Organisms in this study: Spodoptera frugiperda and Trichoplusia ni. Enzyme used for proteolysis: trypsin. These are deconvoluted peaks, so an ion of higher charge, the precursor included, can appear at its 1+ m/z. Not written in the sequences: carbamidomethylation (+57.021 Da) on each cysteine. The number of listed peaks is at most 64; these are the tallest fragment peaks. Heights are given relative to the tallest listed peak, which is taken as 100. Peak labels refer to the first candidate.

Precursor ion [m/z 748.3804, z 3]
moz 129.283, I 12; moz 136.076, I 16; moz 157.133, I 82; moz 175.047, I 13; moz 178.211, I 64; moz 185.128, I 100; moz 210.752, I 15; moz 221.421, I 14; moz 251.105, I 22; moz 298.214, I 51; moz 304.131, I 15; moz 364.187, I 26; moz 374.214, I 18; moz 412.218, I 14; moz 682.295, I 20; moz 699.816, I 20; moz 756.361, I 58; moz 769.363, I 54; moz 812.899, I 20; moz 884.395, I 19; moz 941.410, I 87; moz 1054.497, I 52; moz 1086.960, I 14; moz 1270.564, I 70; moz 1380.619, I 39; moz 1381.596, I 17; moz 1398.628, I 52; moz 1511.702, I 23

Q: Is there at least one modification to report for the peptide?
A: No reportable modification.

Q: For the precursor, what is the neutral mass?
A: By the relation M = (m/z − 1.00728) × 3, M is 2242.119 Da.

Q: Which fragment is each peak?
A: 374.214 = y4, 769.363 = y7 +HEE, 884.395 = y8 +D, 941.410 = y9 +G, 1054.497 = y10 +L, 1270.564 = y12 +SE, 1398.628 = y13 +Q, 699.816 = y13^2+, 1511.702 = y14 +L, 756.361 = y14^2+, 812.899 = y15^2+ +L, 185.128 = b2 +AL, 298.214 = b3 +L, 1380.619 = y13-H2O, 1381.596 = y13-NH3, 157.133 = a2, 251.105 = internal-SY, 364.187 = internal-SYL, 136.076 = immonium Y

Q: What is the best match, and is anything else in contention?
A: ALLASYLLQSELGDHEEGAAR, 99%

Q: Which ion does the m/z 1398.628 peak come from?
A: m/z 1398.628: y13, the last 13 residues (QSELGDHEEGAAR), charge 1+.

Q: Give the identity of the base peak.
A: The ion b2 accounts for m/z 185.128: the first 2 residues (AL), charge 1+.

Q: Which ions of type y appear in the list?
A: y4, y7, y8, y9, y10, y12, y13, y14 and y15.

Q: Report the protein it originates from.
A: Protein 4.1 homolog isoform X1 (LOC113494423, A0A7E5VJS5, Trichoplusia ni), residues 147 to 167.